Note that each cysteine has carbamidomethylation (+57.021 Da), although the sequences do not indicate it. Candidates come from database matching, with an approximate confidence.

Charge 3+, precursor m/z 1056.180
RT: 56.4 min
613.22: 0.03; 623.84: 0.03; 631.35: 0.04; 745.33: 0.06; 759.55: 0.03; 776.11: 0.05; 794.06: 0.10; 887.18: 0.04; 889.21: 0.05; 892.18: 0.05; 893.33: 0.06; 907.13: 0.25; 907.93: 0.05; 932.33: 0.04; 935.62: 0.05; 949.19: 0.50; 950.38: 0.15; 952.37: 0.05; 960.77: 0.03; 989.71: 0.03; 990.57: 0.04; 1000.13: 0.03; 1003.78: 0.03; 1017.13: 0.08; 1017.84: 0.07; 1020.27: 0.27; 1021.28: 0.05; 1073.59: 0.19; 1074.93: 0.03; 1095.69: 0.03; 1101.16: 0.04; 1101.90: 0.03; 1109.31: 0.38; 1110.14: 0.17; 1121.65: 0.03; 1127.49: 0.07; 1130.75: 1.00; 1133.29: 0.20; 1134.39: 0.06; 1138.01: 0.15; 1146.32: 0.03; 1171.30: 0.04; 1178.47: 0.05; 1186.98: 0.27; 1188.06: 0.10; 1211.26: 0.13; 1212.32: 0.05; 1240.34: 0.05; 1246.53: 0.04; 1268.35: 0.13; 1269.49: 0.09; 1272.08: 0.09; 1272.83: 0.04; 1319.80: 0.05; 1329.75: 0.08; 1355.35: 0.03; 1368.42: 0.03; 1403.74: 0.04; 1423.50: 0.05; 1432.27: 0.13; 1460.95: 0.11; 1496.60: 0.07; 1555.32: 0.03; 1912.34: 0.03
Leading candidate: DMDFDGLIPALSTGKIDMIIAGM[+15.9949]NPTEER
Conf.: 99%
Formula: C135H220N34O47S3 | Monoisotopic mass: 3165.5032 Da | Backbone bonds with an ion: 15 of 28 | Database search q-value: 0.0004 | Protein: Amino acid ABC transporter substrate-binding protein (PAAT family) (C8U37_11459, A0A2T5IHJ0) | Location: 98-126 | Taxon: Trichococcus patagoniensis | Order taken from the database: D1-M2, D3-F4, G6-L7, P9-L11, S12-M18, P25-E27
Labelled peaks:
mz,ion
776.11,b(7)-18
794.06,b(7)
889.21,b(8)-18
892.18,y(7)
907.13,b(8)
907.93,b(8) M+1
949.19,y(8)
950.38,y(8) M+1
960.77,b(18)^2
989.71,y(18)^2
1020.27,y(9)
1021.28,y(9) M+1
1109.31,b(21)^2
1130.75,y(21)^2
1133.29,y(10)
1134.39,y(10) M+1
1138.01,b(22)^2
1186.98,y(22)^2
1211.26,b(23)^2
1246.53,y(11)
1268.35,b(24)^2
1272.08,y(24)^2
1329.75,y(25)^2
1432.27,b(27)^2
1460.95,y(27)^2
1496.60,b(28)^2

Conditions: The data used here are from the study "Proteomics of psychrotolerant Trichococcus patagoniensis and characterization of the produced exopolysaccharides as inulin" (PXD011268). Derived from Trichococcus patagoniensis. Conditions of this sample: strain: DSM 18806T; material: cells; treatment: growth at 30 °C; extract: French press lysate, in-gel tryptic digest; fraction: gel slice c. The peptides come from proteins digested with trypsin. Spectra were acquired by CID fragmentation; the instrument was LTQ Orbitrap. Expect fragment mass errors of up to 0.5 m/z.